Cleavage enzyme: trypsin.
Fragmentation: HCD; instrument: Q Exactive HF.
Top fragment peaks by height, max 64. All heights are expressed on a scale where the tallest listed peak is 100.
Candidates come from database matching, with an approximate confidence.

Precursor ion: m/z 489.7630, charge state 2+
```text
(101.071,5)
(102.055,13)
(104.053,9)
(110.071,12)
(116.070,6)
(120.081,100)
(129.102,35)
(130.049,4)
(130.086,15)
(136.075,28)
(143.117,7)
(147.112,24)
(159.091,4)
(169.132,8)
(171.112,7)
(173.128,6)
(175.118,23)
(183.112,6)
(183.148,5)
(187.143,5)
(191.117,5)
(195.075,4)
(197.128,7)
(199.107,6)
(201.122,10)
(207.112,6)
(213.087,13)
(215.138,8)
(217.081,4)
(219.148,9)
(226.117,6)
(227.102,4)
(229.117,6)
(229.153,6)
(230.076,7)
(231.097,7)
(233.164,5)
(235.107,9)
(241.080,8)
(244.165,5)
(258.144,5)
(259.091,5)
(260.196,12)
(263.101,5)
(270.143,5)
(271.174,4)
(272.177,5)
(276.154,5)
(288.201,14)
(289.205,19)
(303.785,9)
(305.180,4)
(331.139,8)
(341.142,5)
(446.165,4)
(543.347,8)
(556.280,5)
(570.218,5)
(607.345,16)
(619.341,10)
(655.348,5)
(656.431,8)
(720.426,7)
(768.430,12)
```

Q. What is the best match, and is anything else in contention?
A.
1. EELSM[Oxidation]LLK [98%]

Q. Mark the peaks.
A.
| m/z | ion |
|---|---|
| 102.055 | a1 |
| 104.053 | imm. M |
| 129.102 | y1-H2O |
| 130.086 | y1-NH3 |
| 147.112 | y1 |
| 231.097 | a2 |
| 241.080 | b2-H2O |
| 259.091 | b2 |
| 260.196 | y2 |
| 543.347 | y5-CH4SO |
| 607.345 | y5 |
| 656.431 | y6-CH4SO |
| 720.426 | y6 |

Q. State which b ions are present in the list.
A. b2.